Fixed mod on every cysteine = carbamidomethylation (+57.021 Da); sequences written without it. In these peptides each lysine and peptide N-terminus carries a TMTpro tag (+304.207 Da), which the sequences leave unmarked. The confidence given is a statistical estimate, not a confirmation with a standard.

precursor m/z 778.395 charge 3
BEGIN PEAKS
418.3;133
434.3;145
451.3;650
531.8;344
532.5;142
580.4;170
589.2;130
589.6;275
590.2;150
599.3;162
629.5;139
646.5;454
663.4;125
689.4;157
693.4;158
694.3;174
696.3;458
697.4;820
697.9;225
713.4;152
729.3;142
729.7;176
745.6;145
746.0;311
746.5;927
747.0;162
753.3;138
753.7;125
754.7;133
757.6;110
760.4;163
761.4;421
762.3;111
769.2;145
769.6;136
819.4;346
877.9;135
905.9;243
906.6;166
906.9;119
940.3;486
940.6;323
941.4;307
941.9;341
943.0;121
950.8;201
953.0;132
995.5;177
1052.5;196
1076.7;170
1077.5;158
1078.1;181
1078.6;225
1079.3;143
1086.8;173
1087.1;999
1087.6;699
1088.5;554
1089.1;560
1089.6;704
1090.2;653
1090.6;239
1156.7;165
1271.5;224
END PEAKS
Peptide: EFDEDSEDRLVNEK
P(correct): 0.99
Share of listed intensity explained: 28%
Cleavages seen: 10 of 13
Protein: Septin-9 (SEPTIN9, Q9UHD8)
Measured neutral mass: 2332.163 Da
Ion assignments:
434.3,b1
451.3,y1
531.8,y6 2+
580.4,y2
589.6,y7 2+
694.3,y3
696.3,b3
697.4,y9 2+
754.7,y10 2+
819.4,y11 2+
877.9,b12 2+
906.6,y5
940.3,b5
941.9,b13 2+
1271.5,b8

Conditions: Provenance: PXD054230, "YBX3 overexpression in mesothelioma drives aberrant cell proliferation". organism=Homo sapiens. OOPS (AGPC phase partition) interfaces and inputs solubilised in RapiGest, reduced, alkylated, trypsin digested, TMTpro labelled, high-pH reverse-phase fractionated; nano-LC C18 on Orbitrap Eclipse, DDA with TMT MS2/MS3. Sample details: material: cultured cells; mixed conditions: mesothelioma patient-derived cell lines 7T, 8T, 13T and healthy primary control cells. The proteins underwent trypsin digestion. The fragments were produced by CID. Expect fragment mass errors of up to 0.5 m/z.